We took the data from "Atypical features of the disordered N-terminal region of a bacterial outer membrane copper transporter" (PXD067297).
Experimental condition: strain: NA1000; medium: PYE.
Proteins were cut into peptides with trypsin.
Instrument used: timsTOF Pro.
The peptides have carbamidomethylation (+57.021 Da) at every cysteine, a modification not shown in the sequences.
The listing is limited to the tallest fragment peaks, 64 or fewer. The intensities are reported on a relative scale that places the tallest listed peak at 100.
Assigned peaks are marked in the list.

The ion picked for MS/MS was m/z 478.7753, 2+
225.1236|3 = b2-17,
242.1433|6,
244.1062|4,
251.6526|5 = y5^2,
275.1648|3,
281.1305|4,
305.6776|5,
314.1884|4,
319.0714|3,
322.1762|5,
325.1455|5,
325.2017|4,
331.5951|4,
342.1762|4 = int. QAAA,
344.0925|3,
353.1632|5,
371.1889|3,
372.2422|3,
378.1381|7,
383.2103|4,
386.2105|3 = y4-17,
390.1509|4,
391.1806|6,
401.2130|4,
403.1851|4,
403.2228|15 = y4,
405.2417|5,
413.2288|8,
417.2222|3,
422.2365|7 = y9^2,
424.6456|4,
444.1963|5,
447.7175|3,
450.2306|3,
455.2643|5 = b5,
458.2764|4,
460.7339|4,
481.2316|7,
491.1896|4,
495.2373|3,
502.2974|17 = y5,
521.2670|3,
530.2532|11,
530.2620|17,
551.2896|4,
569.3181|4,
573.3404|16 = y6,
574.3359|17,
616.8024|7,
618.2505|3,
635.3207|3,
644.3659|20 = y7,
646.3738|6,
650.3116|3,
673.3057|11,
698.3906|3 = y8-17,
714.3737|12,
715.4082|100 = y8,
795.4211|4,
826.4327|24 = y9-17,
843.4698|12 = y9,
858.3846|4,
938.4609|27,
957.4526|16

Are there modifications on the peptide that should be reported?
None to report.

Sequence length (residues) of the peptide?
The peptide is 10 residues long.

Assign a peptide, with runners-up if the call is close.
LQAAAVQGAK
Reliability: firm, 99%
Also possible: n/a

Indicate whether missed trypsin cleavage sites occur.
No site was missed.

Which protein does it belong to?
Inositol ABC transporter, periplasmic inositol-binding protein IbpA (ibpA, A0A0H3C834), residues 86 to 95.

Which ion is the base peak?
Peak m/z 715.4082 -> y8: the last 8 residues (AAAVQGAK), charge 1+.

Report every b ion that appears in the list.
b5.